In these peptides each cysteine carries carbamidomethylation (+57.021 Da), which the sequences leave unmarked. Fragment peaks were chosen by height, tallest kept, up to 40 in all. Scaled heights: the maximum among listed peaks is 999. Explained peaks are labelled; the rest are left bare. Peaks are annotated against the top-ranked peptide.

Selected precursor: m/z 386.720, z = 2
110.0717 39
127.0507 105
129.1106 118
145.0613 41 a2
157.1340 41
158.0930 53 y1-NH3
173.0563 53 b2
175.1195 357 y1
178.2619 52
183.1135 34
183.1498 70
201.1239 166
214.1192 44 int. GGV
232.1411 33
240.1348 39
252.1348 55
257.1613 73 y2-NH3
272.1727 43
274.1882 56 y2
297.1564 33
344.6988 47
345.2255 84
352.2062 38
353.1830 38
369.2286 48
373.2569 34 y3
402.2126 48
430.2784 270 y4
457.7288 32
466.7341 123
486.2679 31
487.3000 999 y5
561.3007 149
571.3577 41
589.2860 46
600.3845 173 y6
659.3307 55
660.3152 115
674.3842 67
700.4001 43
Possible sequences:
1) GDLGGVVR	99%
Mods: none
Molecular formula: C32H57N11O11
Calculated mass: 771.4239 Da
Intensity explained: 54%
Backbone bonds with an ion: 6 of 7
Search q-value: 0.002
Precursor neutral mass: 771.425 Da
Order taken from the database: G1-D2

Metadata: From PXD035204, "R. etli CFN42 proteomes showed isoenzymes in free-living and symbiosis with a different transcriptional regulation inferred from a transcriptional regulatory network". Organism(s): Rhizobium etli CFN 42. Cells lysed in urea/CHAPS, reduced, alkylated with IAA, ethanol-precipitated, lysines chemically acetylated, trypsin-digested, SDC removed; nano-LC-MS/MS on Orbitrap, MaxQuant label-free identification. Proteins were proteolysed with trypsin. Instrument = LTQ; fragmentation = HCD.